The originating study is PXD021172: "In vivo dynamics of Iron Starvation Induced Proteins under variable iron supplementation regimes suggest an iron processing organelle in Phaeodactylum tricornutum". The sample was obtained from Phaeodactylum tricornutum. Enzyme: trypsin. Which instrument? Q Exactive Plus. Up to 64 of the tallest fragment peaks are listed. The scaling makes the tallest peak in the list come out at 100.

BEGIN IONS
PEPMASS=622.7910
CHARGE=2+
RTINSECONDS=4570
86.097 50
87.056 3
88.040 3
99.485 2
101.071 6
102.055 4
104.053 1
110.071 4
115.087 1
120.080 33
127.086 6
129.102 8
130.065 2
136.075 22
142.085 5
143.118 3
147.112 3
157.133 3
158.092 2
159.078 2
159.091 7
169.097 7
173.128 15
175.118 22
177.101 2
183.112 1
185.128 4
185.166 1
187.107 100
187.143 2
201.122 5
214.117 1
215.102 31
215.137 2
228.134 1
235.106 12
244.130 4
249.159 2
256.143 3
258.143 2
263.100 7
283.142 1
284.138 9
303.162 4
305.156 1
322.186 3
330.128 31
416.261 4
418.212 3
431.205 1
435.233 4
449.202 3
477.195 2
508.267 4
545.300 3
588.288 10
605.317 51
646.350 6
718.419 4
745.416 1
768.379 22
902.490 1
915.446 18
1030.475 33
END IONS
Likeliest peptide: DVDFYPWFR
Reliability: secure, 99%
Other contenders: none in contention
Mods: none; Intensity explained: 71%; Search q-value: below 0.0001; From protein: Uncharacterized protein (PTTT1_LOCUS14754, A0A8J9S2J6); Species: Phaeodactylum tricornutum
Assignments: a1+ (88.040); immonium F (120.080); immonium Y (136.075); y1-NH3+ (158.092); immonium W (159.091); y1+ (175.118); a2+ (187.107); b2+ (215.102); int DF-CO (235.106); int PW-CO (256.143); int DF (263.100); int PW (284.138); y4++ (303.162); y2-NH3+ (305.156); y2+ (322.186); b3+ (330.128); int PWF (431.205); a4+ (449.202); b4+ (477.195); y3+ (508.267); y4-NH3+ (588.288); y4+ (605.317); y5+ (768.379); y6+ (915.446); y7+ (1030.475)